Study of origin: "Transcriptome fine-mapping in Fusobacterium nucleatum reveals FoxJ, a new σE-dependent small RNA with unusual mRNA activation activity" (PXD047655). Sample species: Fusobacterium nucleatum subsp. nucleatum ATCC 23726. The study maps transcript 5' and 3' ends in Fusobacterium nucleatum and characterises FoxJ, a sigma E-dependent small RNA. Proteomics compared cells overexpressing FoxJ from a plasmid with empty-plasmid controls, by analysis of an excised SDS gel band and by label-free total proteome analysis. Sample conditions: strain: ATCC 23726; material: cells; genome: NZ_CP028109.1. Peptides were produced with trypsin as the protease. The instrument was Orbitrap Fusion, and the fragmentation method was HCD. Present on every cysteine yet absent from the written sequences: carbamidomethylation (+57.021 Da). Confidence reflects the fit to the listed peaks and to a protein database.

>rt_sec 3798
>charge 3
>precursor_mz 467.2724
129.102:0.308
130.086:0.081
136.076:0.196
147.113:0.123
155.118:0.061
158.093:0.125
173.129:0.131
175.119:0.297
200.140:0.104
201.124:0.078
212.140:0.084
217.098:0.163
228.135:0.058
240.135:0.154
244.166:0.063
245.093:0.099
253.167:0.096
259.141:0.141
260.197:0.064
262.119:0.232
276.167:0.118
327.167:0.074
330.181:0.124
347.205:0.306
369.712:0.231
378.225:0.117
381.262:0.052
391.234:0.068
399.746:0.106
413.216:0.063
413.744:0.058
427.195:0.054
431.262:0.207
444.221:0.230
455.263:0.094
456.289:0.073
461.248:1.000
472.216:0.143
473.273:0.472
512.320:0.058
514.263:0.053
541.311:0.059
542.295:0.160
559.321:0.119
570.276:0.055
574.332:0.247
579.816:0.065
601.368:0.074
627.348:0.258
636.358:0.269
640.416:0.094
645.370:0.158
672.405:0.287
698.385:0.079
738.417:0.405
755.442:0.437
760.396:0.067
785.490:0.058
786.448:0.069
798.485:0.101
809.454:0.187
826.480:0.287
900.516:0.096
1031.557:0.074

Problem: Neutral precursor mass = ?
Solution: 1398.795 Da, where the mass equals 3 times (m/z − 1.00728).

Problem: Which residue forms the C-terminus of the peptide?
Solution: Arginine [R].

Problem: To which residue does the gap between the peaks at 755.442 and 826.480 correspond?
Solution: Gap: 71.038 | Match: alanine (A) | Residue mass: 71.037

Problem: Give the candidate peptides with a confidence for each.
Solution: KLRIEDALNATR
Estimated confidence: 99%

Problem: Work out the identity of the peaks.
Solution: y4 at 461.25; b6 at 755.44; b6-NH3 at 738.42; y3 at 347.21; y1 at 175.12; b7 at 826.48; y11++ at 636.36; y5 at 574.33; b6-NH3++ at 369.71; y4-NH3 at 444.22; b7-NH3 at 809.45; y6 at 645.37; y2-NH3 at 259.14; y1-NH3 at 158.09; y3-NH3 at 330.18; y2 at 276.17; b6++ at 378.23; internal LN-CO at 200.14; a7 at 798.49; b5 at 640.42; y7 at 760.40; y10++ at 579.82; internal LRIE at 512.32; b7++ at 413.74; internal LN at 228.14; internal RIED at 514.26; b3-NH3 at 381.26
Likely also present: LGTVMDIAKPGTAK (3+), giving y1 at 147.11; y5 at 473.27; y6 at 601.37; y7 at 672.41; y8 at 785.49; y9 at 900.52; y10 at 1031.56